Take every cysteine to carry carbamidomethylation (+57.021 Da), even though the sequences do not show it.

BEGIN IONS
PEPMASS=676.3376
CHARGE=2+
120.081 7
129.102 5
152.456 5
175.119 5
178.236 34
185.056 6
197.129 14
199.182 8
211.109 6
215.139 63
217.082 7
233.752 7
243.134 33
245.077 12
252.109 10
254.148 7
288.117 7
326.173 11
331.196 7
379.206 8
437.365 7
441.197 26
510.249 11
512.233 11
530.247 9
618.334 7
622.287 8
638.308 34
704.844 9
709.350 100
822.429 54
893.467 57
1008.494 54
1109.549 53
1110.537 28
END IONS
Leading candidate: ELTN[Deamidated]ALAQMGFR
Match probability: 0.99
Competing matches: -
Mods: deamidation on N4
Elemental formula: C58H94N16O19S
Calculated monoisotopic mass: 1350.6602 Da
Bonds covered: 9 of 11
Ions assigned: {"175.119": "y1", "379.206": "y3", "510.249": "y4", "638.308": "y5", "709.350": "y6", "822.429": "y7", "893.467": "y8", "1008.494": "y9", "1109.549": "y10", "243.134": "b2", "530.247": "b5", "326.173": "b3-H2O", "441.197": "b4-H2O", "512.233": "b5-H2O", "215.139": "a2", "217.082": "int. TN[Deamidated]", "288.117": "int. TN[Deamidated]A", "120.081": "imm. F"}

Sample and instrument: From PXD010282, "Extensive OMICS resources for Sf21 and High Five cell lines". Species in the dataset: Spodoptera frugiperda and Trichoplusia ni. The sample: strain: High Five; material: cells; extract: tryptic peptides, high pH reversed-phase prefractionated; method: MaxQuant Andromeda peak list, HCD FTMS. The enzyme used for digestion was trypsin. The peak lists were processed by MaxQuant, which moves fragments of known charge to their 1+ m/z.